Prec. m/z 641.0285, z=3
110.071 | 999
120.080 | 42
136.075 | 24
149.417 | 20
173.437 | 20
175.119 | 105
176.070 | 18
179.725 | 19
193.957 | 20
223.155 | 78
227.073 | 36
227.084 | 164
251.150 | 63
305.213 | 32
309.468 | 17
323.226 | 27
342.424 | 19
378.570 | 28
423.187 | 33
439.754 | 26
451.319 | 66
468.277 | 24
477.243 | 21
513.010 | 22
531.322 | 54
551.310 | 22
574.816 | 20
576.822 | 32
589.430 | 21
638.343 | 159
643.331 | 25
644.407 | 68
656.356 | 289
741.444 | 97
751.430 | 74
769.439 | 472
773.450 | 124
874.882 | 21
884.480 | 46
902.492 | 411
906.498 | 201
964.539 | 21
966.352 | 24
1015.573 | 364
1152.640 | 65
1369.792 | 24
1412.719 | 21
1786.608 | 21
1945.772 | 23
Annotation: imm H = 110.07, imm Y = 136.08, y1 = 175.12, int(IH-28) = 223.16, int(IH) = 251.15, tag ion = 305.21, b1 = 468.28, y5 = 531.32, b2-18 = 551.31, b7^2 = 574.82, y10^2 = 576.82, b3-18 = 638.34, y6 = 644.41, b3 = 656.36, a4 = 741.44, b4-18 = 751.43, b4 = 769.44, y7 = 773.45, y8-18 = 884.48, y8 = 902.49, b5 = 906.50, y9 = 1015.57, y10 = 1152.64
Proposed peptide: [TMTpro]-YTSIHIEELSVVAR [0.99]
Monoisotopic mass: 1920.0641 Da
Precursor error: -0.2 ppm
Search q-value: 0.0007
Neutral mass: 1920.064 Da

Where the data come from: Enzyme used for proteolysis: trypsin. Data were collected on Orbitrap Exploris 480. Fragment peaks have been charge-reduced to 1+ wherever their charge could be determined.